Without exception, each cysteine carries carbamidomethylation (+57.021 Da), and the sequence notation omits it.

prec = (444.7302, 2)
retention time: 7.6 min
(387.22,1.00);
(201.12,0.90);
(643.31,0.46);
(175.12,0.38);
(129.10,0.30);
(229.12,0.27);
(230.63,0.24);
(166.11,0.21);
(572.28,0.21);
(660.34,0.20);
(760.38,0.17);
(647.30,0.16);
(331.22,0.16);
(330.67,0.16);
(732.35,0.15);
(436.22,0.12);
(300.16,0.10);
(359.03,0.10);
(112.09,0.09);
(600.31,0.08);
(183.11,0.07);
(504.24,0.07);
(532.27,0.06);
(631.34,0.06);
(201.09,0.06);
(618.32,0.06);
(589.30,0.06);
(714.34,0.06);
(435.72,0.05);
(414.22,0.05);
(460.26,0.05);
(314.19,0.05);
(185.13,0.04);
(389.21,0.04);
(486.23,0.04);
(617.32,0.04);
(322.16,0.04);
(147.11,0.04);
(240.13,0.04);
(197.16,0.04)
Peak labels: y1 +R at 175.12 | y2 +R at 331.22 | y3 +E at 460.26 | y4 +E at 589.30 | y5 +A at 660.34 | y5^2 at 330.67 | y6^2 +L at 387.22 | b2 +DL at 229.12 | b3 +A at 300.16 | b6 +EER at 714.34 | y2-NH3 at 314.19 | y4-NH3 at 572.28 | y5-NH3 at 643.31 | y5-NH3^2 at 322.16 | a2 at 201.12 | precursor-H2O^2 at 435.72 | precursor-NH3^2 at 436.22 | int. LA at 185.13 | int. AE at 201.09 | int. AEER at 486.23 | imm. R-NH3 at 112.09
Best hit: DLAEERR
Estimated confidence: 99%
Modifications: none
Monoisotopic mass: 887.4461 Da
Intensity explained: 69%
Cleavages seen: 6 of 6
Organism: Homo sapiens
Neutral mass: 887.446 Da
Stretches of unproven order: none

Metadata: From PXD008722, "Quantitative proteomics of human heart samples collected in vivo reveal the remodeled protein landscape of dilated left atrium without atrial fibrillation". The sample was prepared from Homo sapiens. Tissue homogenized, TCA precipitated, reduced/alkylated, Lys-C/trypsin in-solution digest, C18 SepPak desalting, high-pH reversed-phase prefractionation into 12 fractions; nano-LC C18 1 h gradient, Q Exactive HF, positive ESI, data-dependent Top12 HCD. Recorded for this sample: material: right atrium biopsy; clinical group: mitral valve regurgitation; fraction: 4. The protease used was trypsin. Tandem mass spectra were obtained by HCD.